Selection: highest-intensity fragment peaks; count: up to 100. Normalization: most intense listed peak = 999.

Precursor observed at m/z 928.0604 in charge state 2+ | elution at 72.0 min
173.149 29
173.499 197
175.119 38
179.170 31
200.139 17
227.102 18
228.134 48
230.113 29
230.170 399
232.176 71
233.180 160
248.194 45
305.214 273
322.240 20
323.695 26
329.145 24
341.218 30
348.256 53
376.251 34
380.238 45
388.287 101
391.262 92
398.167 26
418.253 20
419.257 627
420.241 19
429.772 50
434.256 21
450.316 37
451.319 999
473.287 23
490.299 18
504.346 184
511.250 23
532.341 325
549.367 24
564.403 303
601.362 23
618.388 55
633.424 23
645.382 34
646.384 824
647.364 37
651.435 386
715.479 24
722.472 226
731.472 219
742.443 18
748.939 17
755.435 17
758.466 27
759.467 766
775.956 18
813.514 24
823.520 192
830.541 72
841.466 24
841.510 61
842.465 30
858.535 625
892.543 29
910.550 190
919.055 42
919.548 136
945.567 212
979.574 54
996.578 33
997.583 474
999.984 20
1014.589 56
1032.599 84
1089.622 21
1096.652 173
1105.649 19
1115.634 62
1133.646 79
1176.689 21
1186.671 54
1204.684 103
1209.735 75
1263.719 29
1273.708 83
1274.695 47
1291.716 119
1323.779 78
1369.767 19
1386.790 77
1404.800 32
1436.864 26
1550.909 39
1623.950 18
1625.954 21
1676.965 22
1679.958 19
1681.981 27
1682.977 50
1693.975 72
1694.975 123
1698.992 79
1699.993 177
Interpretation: [+304.2071]-NLNLVSSTASIK[+304.2071] (prob. 0.99)
Calculated monoisotopic mass: 1854.1072 Da
Explained intensity: 77%
Cleavages seen: 11 of 11
Order not fixed by the main ion series: none
Matched peaks: y1 (451.319), y2 (564.403), y3 (651.435), y4 (722.472), y5 (823.520), y6 (910.550), y7 (997.583), y8 (1096.652), y9 (1209.735), y10 (1323.779), y11 (1436.864), b1 (419.257), b2 (532.341), b3 (646.384), b4 (759.467), b5 (858.535), b6 (945.567), b7 (1032.599), b8 (1133.646), b9 (1204.684), b10 (1291.716), b11 (1404.800), y3-H2O (633.424), y6-H2O (892.543), y7-H2O (979.574), b4-NH3 (742.443), b5-NH3 (841.510), b7-H2O (1014.589), b8-H2O (1115.634), b9-H2O (1186.671), b10-H2O (1273.708), b10-NH3 (1274.695), b11-H2O (1386.790), a1 (391.262), a2 (504.346), a3 (618.388), a4 (731.472), a5 (830.541), a8 (1105.649), a9 (1176.689), a10 (1263.719), prec-H2O++ (919.055), prec-NH3++ (919.548), int LN-CO (200.139), int LN (228.134), int LNL (341.218), tag ion (305.214)

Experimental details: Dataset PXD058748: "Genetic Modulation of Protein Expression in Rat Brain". Source species: Rattus norvegicus. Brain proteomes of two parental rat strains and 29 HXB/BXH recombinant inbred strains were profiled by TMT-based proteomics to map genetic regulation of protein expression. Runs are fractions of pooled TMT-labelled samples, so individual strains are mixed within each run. Experimental condition: material: whole brain. Proteins were digested with trypsin. Peptides were fragmented with HCD and the spectra were recorded on Orbitrap Fusion.